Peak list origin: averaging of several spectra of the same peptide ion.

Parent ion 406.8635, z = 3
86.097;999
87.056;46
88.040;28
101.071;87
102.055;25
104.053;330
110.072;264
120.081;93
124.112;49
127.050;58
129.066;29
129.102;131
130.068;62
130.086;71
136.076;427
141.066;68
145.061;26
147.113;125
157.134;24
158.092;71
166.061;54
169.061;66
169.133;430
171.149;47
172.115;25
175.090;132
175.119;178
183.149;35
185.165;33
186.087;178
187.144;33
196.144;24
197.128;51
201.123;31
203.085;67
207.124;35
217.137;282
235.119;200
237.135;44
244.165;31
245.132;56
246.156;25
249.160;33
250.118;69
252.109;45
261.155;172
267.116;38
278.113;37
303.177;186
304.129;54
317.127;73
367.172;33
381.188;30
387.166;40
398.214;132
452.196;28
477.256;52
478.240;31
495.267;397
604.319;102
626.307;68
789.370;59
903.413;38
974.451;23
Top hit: IMANYMPHNK
Probability correct: 0.99
Not ruled out: none
Theoretical neutral mass: 1217.5685 Da | Intensity explained: 68% | From protein: [Ribosomal protein uS5]-alanine N-acetyltransferase (rimJ, P0A948) | Organism: Escherichia coli | Residues the ladder does not order: I1-M2
Labelled peaks: 86.097 = imm(L/I) | 136.076 = imm(Y) | 495.267 = y4 | 104.053 = imm(M) | 217.137 = a2 | 110.072 = imm(H) | 235.119 = internal-PH | 186.087 = internal-AN | 261.155 = y2 | 398.214 = y3 | 175.090 = internal-MA-CO | 129.102 = y1-H2O | 147.113 = y1 | 317.127 = internal-MAN | 130.086 = y1-NH3 | 158.092 = internal-AN-CO | 250.118 = internal-NY-CO | 626.307 = y5 | 203.085 = internal-MA | 789.370 = y6 | 245.132 = b2 | 477.256 = y4-H2O | 87.056 = imm(N) | 252.109 = internal-HN | 903.413 = y7 | 278.113 = internal-NY | 207.124 = internal-PH-CO | 478.240 = y4-NH3 | 381.188 = y3-NH3 | 974.451 = y8

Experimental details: The biological material was derived from Escherichia coli. The spectra were recorded with HCD fragmentation.